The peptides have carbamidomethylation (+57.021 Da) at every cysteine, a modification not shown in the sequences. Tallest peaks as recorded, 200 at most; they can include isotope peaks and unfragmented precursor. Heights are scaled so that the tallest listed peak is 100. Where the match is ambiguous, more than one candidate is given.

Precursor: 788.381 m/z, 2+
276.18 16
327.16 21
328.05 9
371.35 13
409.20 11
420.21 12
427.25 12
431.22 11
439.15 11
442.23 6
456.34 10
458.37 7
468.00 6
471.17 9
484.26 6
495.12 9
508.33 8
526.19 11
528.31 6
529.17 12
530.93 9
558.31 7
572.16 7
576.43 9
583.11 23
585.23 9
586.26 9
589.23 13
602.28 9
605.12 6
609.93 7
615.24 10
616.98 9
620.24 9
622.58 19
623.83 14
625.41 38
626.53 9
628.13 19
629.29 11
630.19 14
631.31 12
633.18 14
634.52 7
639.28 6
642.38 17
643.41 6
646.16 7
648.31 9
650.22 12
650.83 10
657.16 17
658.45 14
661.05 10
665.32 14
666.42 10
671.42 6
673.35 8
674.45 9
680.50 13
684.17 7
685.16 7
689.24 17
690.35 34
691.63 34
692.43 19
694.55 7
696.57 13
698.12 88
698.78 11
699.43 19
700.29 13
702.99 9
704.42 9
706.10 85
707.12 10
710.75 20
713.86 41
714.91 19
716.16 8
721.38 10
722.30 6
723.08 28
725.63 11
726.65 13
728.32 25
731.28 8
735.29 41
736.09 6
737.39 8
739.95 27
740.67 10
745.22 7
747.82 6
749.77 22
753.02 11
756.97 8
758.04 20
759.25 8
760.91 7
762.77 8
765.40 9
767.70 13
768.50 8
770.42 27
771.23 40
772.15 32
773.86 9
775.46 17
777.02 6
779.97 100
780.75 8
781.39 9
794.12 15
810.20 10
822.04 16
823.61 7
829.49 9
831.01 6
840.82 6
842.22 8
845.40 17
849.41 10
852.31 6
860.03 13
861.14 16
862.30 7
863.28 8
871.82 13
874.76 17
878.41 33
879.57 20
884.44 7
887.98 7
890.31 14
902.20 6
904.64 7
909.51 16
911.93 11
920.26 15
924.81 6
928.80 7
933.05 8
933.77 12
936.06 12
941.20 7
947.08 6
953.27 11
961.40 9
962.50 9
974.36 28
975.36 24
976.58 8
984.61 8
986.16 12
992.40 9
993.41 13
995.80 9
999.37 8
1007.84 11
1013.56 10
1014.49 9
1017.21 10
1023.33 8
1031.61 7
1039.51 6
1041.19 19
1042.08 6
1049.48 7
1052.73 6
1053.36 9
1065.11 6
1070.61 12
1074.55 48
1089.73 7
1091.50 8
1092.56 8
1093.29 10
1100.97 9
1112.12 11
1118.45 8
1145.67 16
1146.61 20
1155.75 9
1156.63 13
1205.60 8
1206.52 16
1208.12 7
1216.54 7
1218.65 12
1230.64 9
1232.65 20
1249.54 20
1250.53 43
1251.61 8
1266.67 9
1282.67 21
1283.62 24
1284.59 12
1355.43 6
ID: RVDLVDFEGNHQF, 0.99
Mods: none
Intensity explained: 12%
Cleavages seen: 7 of 12
Taxon: Homo sapiens
Precursor neutral mass: 1574.747 Da
Assigned peaks: b6 698.12 | b12^2+ 706.10 | y7 878.41 | b8 974.36 | b5 583.11 | y7 isotope 879.57 | b7 845.40 | y8 993.41 | y3 431.22 | y5 602.28 | y6 731.28 | b4 484.26

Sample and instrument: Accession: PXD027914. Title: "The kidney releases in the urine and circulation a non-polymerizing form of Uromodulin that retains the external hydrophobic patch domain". The sample is from Homo sapiens. Experimental condition: method: Orbitrap Fusion Lumos, chymotrypsin digest, CID. The digest was prepared with chymotrypsin. These are CID spectra. Fragment m/z values are accurate only to about 0.5.